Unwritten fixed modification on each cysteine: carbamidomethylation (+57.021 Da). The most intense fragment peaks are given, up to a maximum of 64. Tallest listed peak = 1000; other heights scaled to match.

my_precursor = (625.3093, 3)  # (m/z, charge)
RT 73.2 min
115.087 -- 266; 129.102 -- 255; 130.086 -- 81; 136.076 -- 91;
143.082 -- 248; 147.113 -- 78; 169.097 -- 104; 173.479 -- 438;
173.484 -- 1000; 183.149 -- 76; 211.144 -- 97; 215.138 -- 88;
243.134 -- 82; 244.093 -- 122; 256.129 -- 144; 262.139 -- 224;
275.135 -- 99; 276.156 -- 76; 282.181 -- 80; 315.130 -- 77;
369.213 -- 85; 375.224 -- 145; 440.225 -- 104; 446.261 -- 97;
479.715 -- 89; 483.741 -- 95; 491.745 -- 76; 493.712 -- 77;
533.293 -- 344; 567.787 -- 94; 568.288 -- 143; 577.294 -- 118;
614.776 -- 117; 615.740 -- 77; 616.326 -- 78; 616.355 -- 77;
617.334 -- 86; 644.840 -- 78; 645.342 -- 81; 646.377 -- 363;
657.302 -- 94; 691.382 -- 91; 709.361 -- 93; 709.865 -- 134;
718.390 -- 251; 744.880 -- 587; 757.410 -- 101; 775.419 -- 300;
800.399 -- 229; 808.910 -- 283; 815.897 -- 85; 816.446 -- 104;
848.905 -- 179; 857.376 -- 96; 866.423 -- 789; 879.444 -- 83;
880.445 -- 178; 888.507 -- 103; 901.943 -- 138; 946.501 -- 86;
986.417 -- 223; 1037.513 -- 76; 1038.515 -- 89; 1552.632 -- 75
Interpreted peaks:
y1	147.113
y2	262.139
y3	375.224
y4	446.261
y5	533.293
y6	646.377
y7	775.419
y8	888.507
y11++	644.840
y12++	709.361
y13++	744.880
y14++	808.910
y15++	866.423
y16++	901.943
b2	143.082
b8	857.376
b9	986.417
b9++	493.712
b11++	614.776
y1-H2O	129.102
y1-NH3	130.086
y7-H2O	757.410
y14-NH3++	800.399
a2	115.087
internal EL-CO	215.138
internal EL	243.134
internal DQ	244.093
internal ADQ	315.130
y11++ isotope	645.342
y12++ isotope	709.865
Assignment: AADQAERDELELSALDK (secure)
Modified residues: none; Elemental formula: C77H128N22O32; Calculated monoisotopic mass: 1872.9065 Da; Mass error: -0.2 ppm; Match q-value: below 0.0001; Source protein: Obg-like ATPase 1 (CHLRE_13g562150v5, A0A2K3CYZ7); Location: 187-203; Taxon: Chlamydomonas reinhardtii; Neutral mass: 1872.906 Da

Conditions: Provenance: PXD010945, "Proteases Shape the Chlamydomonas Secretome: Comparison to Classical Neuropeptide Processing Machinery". The sample was obtained from Chlamydomonas reinhardtii. Experimental condition: material: soluble secretome of mating gametes; extract: SDS-PAGE gel slice, tryptic digest. Proteins were cut into peptides with trypsin. Spectra from Orbitrap Fusion, fragmentation method HCD.